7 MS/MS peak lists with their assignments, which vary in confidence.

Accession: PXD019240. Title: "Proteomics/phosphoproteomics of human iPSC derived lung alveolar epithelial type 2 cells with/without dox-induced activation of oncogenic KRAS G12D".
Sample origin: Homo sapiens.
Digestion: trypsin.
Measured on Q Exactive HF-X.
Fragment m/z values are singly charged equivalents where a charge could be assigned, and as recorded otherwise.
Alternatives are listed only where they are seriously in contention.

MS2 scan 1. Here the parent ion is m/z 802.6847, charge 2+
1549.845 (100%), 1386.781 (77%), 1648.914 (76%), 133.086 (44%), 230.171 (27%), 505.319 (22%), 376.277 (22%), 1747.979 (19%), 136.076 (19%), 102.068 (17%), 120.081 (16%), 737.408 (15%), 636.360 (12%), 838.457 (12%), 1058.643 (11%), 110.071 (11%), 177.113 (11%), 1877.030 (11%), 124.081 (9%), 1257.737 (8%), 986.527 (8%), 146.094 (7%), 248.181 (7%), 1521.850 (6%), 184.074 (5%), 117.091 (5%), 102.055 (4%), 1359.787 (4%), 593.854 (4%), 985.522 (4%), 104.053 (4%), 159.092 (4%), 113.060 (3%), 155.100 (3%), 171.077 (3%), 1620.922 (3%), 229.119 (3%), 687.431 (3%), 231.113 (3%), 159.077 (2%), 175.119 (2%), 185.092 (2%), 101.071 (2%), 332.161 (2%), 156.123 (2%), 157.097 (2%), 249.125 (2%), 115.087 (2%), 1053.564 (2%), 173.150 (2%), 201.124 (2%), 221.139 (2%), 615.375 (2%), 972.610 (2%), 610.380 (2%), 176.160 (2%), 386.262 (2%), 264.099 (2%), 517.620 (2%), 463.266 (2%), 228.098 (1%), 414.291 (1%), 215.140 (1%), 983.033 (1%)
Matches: no peptide assigned

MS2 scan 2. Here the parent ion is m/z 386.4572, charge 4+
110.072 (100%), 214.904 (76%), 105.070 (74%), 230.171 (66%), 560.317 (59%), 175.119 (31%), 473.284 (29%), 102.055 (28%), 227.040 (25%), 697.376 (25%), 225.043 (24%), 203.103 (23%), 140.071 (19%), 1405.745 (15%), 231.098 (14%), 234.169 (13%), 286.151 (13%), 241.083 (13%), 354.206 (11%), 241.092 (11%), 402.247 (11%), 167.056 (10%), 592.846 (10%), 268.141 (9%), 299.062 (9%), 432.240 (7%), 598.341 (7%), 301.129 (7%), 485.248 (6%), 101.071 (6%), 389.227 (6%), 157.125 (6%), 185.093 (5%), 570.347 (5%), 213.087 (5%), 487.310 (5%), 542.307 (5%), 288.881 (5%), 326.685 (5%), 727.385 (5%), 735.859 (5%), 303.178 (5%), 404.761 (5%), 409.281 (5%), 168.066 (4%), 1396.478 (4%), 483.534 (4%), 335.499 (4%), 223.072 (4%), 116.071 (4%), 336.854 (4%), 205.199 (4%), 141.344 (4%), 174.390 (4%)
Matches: no peptide assigned

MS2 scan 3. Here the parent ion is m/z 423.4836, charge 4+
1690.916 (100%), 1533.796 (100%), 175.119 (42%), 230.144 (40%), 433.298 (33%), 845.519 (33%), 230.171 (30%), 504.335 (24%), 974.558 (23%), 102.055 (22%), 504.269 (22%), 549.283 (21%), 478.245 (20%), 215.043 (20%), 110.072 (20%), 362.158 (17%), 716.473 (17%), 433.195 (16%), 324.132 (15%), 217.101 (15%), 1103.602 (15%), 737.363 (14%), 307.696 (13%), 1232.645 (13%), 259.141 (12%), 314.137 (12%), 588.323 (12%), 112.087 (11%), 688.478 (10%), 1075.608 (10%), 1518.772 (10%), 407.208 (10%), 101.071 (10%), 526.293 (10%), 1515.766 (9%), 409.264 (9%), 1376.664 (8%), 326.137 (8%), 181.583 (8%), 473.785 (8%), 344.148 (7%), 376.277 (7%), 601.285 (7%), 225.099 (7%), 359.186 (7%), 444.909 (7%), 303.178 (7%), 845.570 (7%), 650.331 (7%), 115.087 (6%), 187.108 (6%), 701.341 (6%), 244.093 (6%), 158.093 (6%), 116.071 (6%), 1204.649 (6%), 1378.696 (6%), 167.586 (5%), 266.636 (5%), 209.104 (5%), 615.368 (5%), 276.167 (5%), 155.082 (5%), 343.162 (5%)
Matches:
1) [TMT6plex]-EK[TMT6plex]EEEEQRR	45%
2) [TMT6plex]-EK[TMT6plex]EEEERQR	40%
Different peptides fit this precursor.
Interpreted peaks (best match): parent = 1690.916; y1 = 175.119; y3^2 = 230.144; b3 = 845.519; cleaved tag = 230.171; b4 = 974.558; immonium E = 102.055; b2 = 716.473; b5 = 1103.602; b6 = 1232.645; y4 = 588.323; immonium R-17 = 112.087; a2 = 688.478; a5 = 1075.608; immonium Q = 101.071; y5^2 = 359.186; y8^3 = 444.909; y1-17 = 158.093; a6 = 1204.649

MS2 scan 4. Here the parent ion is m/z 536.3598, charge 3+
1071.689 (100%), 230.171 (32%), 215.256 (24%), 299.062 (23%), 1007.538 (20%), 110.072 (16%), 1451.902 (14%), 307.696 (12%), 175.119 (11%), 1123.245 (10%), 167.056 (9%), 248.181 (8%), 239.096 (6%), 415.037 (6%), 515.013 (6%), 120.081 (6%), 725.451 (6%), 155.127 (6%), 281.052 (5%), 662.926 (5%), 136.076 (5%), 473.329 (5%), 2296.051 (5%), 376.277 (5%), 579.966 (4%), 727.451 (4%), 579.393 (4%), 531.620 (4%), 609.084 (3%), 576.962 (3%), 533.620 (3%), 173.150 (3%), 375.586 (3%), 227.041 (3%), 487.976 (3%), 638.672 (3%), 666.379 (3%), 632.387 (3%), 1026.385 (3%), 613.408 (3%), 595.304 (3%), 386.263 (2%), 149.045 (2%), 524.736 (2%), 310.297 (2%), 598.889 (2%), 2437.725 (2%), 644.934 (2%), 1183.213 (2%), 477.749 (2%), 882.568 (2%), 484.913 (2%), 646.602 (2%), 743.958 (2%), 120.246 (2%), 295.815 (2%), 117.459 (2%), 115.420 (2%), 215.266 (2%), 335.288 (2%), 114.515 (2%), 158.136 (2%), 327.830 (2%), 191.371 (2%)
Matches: no reliable match

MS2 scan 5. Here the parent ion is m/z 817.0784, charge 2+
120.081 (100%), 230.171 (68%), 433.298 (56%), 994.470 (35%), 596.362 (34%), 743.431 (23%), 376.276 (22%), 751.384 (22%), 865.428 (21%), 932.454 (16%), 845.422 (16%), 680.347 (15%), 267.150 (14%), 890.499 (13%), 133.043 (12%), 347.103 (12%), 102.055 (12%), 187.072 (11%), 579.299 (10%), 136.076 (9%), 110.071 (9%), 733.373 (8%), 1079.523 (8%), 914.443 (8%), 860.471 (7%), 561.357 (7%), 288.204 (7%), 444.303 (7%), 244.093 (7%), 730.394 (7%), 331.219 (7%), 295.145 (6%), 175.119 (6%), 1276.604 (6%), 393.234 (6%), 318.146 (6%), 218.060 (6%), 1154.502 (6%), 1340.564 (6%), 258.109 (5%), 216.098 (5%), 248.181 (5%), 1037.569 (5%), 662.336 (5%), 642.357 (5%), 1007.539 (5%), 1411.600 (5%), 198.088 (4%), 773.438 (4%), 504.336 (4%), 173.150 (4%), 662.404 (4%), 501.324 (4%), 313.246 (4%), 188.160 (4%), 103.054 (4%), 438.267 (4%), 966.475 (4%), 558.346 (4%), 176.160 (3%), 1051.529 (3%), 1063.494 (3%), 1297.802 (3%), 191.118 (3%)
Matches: no reliable match

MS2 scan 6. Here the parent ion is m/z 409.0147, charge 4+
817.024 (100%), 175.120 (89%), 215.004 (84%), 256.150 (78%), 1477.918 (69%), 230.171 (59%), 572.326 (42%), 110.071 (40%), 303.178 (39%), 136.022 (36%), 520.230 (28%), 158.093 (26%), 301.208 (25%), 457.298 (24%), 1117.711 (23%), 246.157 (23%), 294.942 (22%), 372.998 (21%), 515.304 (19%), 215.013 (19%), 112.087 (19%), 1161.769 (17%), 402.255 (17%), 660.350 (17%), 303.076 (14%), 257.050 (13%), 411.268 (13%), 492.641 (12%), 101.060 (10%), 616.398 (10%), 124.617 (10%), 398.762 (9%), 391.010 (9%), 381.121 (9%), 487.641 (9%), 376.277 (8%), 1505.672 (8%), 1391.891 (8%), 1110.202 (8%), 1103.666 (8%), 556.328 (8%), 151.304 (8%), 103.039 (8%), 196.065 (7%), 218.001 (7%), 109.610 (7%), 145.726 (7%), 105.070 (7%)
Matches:
1) [TMT6plex]-ATPGSTK[TMT6plex]K[TMT6plex]R	60%
Interpreted peaks: parent^2 = 817.024; y1 = 175.120; cleaved tag = 230.171; y1-17 = 158.093; b1 = 301.208; y6-17 = 1117.711; immonium R-17 = 112.087; b2 = 402.255; y7^3 = 411.268; y7^2 = 616.398; b4 = 556.328

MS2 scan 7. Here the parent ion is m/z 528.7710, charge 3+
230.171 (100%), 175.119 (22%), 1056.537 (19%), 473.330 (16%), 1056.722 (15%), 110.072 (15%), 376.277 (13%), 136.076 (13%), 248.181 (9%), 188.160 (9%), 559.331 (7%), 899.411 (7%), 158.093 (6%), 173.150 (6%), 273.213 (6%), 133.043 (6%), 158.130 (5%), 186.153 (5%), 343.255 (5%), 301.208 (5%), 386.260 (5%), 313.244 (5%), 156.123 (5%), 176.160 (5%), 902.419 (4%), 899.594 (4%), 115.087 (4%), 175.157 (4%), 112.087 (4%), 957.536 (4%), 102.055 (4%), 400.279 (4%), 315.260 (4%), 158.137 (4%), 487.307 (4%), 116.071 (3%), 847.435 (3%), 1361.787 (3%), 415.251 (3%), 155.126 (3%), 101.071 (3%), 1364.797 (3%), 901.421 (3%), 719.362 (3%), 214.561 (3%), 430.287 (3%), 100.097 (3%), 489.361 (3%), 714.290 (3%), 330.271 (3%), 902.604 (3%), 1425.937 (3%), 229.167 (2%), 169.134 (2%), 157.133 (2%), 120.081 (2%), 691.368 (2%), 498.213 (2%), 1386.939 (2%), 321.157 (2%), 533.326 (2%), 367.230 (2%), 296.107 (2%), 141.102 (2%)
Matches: not identified